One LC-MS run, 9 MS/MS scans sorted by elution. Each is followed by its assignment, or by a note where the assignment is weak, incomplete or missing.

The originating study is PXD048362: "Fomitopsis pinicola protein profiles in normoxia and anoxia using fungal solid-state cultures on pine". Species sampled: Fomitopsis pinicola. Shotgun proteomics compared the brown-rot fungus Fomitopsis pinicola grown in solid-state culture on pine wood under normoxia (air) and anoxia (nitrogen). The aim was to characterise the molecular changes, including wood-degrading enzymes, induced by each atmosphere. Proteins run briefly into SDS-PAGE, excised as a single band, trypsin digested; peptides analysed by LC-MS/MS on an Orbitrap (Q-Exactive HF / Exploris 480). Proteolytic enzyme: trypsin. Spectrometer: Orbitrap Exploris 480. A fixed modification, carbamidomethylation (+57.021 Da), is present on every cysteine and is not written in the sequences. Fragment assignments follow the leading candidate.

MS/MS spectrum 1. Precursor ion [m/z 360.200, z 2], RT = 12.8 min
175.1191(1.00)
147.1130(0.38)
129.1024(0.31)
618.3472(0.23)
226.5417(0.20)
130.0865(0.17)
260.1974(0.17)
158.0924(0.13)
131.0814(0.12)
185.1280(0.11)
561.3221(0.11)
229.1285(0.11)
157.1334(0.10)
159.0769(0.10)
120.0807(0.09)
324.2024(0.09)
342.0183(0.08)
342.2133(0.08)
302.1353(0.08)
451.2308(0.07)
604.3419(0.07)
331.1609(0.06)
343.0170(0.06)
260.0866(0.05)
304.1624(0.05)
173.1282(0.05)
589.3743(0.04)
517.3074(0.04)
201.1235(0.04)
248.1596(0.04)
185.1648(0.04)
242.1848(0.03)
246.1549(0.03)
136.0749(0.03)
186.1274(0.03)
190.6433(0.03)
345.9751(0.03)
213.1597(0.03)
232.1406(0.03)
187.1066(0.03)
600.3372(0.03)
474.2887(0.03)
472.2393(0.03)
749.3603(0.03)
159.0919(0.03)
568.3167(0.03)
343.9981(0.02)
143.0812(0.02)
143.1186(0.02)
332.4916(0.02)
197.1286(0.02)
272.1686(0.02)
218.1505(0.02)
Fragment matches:
147.11 → y1 +K
260.20 → y2 +I
474.29 → y4 +DV
561.32 → y5 +S
618.35 → y6 +G
159.08 → b2 +TG
129.10 → y1-H2O
130.09 → y1-NH3
242.18 → y2-H2O
600.34 → y6-H2O
131.08 → a2
260.09 → internal-GSD
302.14 → internal-SDV
Proposed sequence: TGSDVIK
Probability correct: 0.85
Not ruled out: another sequence or form [0.15]
Modifications: none
Calculated mass: 718.3861 Da
Explained intensity: 37%
Cleavages seen: 5 of 6
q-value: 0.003

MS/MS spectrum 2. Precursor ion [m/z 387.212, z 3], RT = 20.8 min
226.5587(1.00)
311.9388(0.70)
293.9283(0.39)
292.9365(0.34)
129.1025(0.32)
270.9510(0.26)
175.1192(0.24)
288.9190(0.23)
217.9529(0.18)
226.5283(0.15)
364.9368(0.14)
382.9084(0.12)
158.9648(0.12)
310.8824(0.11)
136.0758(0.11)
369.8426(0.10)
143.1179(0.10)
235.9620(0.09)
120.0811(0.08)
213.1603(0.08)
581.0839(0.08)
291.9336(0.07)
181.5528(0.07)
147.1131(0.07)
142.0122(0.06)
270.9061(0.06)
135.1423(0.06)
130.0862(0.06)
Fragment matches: none
Proposed sequence: no peptide assigned

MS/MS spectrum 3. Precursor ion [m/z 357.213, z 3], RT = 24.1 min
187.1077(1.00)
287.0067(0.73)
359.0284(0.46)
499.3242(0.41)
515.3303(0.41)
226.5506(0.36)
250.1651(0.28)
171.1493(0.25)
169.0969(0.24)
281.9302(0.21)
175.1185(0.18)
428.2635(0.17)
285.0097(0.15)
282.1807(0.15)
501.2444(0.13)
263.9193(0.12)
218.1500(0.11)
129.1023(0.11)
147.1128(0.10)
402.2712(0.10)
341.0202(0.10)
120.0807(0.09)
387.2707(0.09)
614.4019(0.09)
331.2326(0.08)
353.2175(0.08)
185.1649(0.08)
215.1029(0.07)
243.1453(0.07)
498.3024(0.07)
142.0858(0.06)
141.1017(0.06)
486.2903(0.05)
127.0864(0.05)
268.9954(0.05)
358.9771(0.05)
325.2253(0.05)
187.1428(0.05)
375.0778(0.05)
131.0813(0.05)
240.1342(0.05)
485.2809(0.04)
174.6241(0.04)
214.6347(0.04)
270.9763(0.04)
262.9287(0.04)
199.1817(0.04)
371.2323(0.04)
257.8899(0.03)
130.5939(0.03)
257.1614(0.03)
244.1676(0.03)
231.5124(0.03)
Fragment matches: none
Proposed sequence: not identified

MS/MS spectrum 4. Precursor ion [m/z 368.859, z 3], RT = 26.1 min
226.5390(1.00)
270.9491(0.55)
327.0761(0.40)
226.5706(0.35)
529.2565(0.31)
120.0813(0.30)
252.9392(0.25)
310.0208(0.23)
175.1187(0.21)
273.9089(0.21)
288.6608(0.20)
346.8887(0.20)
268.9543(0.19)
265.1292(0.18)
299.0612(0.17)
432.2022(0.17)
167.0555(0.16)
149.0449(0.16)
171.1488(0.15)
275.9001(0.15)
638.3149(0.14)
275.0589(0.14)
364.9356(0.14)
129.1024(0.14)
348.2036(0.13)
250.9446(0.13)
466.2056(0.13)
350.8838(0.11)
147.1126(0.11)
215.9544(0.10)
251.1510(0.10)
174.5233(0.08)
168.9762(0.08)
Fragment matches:
175.12 → y1 +R
432.20 → y3 +PC
529.26 → y4 +P
265.13 → y4++
348.20 → b3 +PLH
288.66 → b5++ +LD
Proposed sequence: PLHLDPPCR
Probability correct: 0.60
Not ruled out: another sequence or form [0.40]

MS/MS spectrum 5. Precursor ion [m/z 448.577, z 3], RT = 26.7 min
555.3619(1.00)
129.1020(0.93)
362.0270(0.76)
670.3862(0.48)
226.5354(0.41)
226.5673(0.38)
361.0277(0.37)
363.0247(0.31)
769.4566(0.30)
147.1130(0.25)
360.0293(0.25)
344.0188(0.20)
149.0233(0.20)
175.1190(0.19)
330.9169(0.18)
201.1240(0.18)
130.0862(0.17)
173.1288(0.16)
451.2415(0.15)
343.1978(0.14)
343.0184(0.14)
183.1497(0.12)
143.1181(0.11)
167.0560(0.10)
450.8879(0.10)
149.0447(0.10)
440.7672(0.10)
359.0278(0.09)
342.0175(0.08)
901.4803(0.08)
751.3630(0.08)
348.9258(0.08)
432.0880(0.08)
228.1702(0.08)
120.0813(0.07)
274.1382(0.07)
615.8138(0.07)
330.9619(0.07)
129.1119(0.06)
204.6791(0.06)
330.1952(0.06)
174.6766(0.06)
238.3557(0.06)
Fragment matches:
147.11 → y1 +K
901.48 → y8
451.24 → y8++
201.12 → b2 +LS
129.10 → y1-H2O
130.09 → y1-NH3
228.17 → y2-H2O
173.13 → a2
Proposed sequence: LSLEPERSDAVK
Probability correct: 0.85
Not ruled out: another sequence or form [0.15]
Modifications: none
Calculated mass: 1342.7092 Da
Explained intensity: 22%
Cleavages seen: 3 of 11
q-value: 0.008

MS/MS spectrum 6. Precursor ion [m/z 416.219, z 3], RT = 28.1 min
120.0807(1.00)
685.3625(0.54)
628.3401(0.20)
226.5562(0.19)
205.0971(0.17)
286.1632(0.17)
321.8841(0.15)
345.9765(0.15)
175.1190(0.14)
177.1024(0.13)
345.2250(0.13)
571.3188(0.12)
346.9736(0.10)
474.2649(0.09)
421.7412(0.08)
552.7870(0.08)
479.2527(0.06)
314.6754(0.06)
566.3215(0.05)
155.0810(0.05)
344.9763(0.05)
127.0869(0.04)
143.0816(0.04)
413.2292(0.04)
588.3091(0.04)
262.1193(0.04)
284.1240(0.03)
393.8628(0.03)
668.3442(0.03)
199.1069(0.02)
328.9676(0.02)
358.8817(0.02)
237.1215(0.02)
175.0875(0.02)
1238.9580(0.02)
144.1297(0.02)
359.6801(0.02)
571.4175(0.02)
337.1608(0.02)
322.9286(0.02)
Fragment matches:
175.12 → y1 +R
421.74 → y6++
479.25 → y7++ +D
552.79 → y8++ +F
588.31 → y9++ +A
143.08 → b2 +AA
413.23 → y6-NH3++
120.08 → immonium F
Proposed sequence: AAFDQFVHRR
Probability correct: 0.90
Modifications: none
Calculated mass: 1245.6367 Da
Explained intensity: 36%
Cleavages seen: 5 of 9
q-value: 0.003
Further peaks fit a co-eluting peptide: FGGPEGLR [z=2] - b2 205.10, b3 262.12, y3 345.23, y4 474.26, y5 571.32, y6 628.34, y7 685.36

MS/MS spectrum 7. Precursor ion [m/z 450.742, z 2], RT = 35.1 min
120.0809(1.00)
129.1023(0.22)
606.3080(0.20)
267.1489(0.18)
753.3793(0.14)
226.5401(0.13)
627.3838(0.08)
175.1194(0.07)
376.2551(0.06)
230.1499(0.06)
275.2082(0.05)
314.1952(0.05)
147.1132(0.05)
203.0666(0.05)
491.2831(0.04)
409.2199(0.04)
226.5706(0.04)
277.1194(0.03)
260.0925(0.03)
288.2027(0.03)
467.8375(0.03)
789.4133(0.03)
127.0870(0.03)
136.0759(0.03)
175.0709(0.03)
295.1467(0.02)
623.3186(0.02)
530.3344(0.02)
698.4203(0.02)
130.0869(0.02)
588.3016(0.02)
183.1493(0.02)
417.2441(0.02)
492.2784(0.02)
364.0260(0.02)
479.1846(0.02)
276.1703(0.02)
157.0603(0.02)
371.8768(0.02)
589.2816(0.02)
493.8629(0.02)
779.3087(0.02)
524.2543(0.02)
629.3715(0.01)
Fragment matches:
175.12 → y1 +R
288.20 → y2 +L
417.24 → y3 +E
530.33 → y4 +L
627.38 → y5 +P
314.20 → y5++
698.42 → y6 +A
203.07 → b2 +SD
175.07 → a2
Proposed sequence: SDAPLELR
Probability correct: 0.90
Modifications: none
Calculated mass: 899.4712 Da
Explained intensity: 12%
Cleavages seen: 6 of 7
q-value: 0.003

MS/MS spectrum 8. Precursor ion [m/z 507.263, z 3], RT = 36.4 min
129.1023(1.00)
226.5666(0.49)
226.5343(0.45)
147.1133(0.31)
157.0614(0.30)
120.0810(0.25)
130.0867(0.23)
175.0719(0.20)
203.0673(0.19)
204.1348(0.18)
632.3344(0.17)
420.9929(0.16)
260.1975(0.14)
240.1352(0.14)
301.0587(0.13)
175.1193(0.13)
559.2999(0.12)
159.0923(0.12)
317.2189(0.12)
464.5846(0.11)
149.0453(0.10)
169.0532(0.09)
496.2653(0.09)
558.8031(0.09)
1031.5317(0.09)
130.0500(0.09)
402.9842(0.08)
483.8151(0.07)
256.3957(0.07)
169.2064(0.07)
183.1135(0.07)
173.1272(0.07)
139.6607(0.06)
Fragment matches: none
Proposed sequence: no confident match

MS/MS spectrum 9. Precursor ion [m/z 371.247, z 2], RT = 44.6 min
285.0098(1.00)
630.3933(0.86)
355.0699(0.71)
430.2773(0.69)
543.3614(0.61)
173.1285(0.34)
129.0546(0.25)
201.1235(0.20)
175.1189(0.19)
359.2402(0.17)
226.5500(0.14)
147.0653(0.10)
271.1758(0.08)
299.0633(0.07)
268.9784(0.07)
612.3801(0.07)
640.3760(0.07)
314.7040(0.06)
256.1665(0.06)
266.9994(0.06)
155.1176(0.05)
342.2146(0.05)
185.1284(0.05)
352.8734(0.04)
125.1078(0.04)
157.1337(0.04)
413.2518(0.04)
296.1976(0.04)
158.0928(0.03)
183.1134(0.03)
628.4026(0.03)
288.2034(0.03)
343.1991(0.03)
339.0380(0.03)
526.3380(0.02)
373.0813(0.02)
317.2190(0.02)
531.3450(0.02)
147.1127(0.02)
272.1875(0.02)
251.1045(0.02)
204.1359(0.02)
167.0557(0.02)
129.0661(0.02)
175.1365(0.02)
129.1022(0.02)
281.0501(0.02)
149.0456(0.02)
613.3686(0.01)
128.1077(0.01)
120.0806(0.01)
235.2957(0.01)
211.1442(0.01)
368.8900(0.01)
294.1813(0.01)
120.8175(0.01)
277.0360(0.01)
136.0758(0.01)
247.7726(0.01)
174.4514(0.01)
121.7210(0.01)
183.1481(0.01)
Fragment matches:
147.11 → y1 +K
204.14 → y2 +G
317.22 → y3 +L
531.35 → y5 +TI
628.40 → y6 +P
314.70 → y6++
211.14 → b2 +LP
129.10 → y1-H2O
294.18 → b3-H2O
183.15 → a2
Proposed sequence: LPTILGK
Probability correct: 0.50
Not ruled out: another sequence or form [0.50]